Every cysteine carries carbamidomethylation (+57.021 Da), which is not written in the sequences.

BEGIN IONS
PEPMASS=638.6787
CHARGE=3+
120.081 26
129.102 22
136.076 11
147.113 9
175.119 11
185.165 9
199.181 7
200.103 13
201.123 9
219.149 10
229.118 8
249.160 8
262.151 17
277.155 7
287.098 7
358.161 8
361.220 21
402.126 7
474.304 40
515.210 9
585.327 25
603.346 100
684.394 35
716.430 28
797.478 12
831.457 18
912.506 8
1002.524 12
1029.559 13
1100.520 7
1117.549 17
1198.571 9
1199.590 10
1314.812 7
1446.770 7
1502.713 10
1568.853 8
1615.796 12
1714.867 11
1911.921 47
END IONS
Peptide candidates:
* VKDELVLDGNDIELVSR	0.98
Mods: none; Molecular formula: C82H140N22O30; Calculated monoisotopic mass: 1913.0106 Da; Error: +1.9 ppm; Matched intensity: 60%; Observed mass: 1913.014 Da; Order taken from the database: V1-L5, G9-N10
Marked peaks: 175.119 y1 | 201.123 LD-CO internal | 229.118 LD internal | 262.151 y2 | 287.098 DGN internal | 358.161 DEL internal | 361.220 y3 | 402.126 DGND internal | 474.304 y4 | 585.327 b5 | 603.346 y5 | 684.394 b6 | 716.430 y6 | 797.478 b7 | 831.457 y7 | 912.506 b8 | 1002.524 y9 | 1100.520 y10-NH3 | 1117.549 y10

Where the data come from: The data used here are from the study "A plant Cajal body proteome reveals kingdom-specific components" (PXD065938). The sample was taken from Nicotiana benthamiana. Sample conditions: material: leaf nuclear fractions and isolated Cajal bodies; extract: fluorescence-activated sorted nuclei and particles, crosslink reversed; method: label-free, Orbitrap Exploris 480, top20 HCD; pooled peak list. Protease for the digest: trypsin. Charge deconvolution was applied to those fragments whose charge was readable.